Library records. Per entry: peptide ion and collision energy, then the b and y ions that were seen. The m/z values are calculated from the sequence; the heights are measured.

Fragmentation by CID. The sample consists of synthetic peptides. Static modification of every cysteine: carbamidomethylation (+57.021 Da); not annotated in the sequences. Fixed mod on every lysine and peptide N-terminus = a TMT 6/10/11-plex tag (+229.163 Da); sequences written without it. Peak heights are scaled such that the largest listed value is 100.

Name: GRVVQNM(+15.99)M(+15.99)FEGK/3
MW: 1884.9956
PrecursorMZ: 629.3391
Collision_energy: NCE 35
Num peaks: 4
433.297 100 y2
562.340 50 y3
709.408 50 y4
727.360 50 b10²⁺

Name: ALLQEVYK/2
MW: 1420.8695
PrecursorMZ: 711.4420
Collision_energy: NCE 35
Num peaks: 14
301.207 50 b1
376.276 40 y1
414.291 90 b2
527.375 80 b3
539.339 100 y2
638.407 90 y3
655.434 75 b4
767.450 75 y4
784.477 90 b5
883.545 70 b6
895.509 80 y5
1008.593 75 y6
1046.608 30 b7
1121.677 50 y7

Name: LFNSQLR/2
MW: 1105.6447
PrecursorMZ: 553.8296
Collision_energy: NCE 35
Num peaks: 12
175.119 23 y1
288.203 5 y2
343.254 43 b1
416.262 4 y3
490.323 29 b2
503.294 11 y4
604.366 46 b3
617.337 23 y5
691.398 26 b4
764.405 93 y6
819.456 100 b5
932.540 51 b6

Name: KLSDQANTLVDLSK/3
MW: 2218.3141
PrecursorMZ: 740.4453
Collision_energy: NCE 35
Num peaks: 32
350.760 2 b2²⁺
376.276 21 y1
394.276 2 b3²⁺
452.289 73 y6²⁺
463.308 41 y2
515.818 13 b5²⁺
551.337 17 b6²⁺
559.835 1 y8²⁺
576.392 49 y3
587.428 3 b1
608.359 27 b7²⁺
658.882 57 b8²⁺
659.382 30 y10²⁺
691.419 76 y4
700.512 4 b2
715.424 100 b9²⁺
716.896 7 y11²⁺
764.959 49 b10²⁺
790.487 58 y5
822.472 76 b11²⁺
879.014 38 b12²⁺
902.571 9 b4
903.571 21 y6
922.530 25 b13²⁺
1004.619 10 y7
1030.630 8 b5
1101.667 4 b6
1118.662 6 y8
1189.699 2 y9
1215.710 2 b7
1316.757 3 b8
1317.758 11 y10

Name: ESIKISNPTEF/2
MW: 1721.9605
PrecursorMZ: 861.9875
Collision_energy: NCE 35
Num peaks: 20
295.129 1 y2
359.213 8 b1
446.245 7 b2
493.229 15 y4
515.339 19 b5²⁺
559.329 13 b3
607.272 21 y5
615.877 59 b7²⁺
664.403 11 b8²⁺
694.304 7 y6
714.927 28 b9²⁺
779.448 100 b10²⁺
807.388 2 y7
916.587 17 b4
1029.671 18 b5
1116.703 13 b6
1164.646 9 y8
1230.746 43 b7
1277.730 3 y9
1364.762 8 y10

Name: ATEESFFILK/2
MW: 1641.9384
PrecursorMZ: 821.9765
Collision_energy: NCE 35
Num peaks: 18
301.207 21 b1
376.276 83 y1
402.255 18 b2
489.360 88 y2
531.298 56 b3
602.444 52 y3
660.340 75 b4
747.372 45 b5
749.512 68 y4
894.441 59 b6
896.581 39 y5
983.613 80 y6
1041.509 96 b7
1112.655 57 y7
1154.593 100 b8
1241.698 24 y8
1267.677 66 b9
1342.746 44 y9

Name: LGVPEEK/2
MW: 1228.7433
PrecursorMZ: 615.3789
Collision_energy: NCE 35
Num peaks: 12
343.254 12 b1
366.210 1 y4²⁺
376.276 13 y1
400.276 36 b2
499.344 67 b3
505.318 15 y2
634.361 2 y3
725.440 8 b5
731.414 100 y4
830.482 5 y5
854.482 7 b6
887.504 21 y6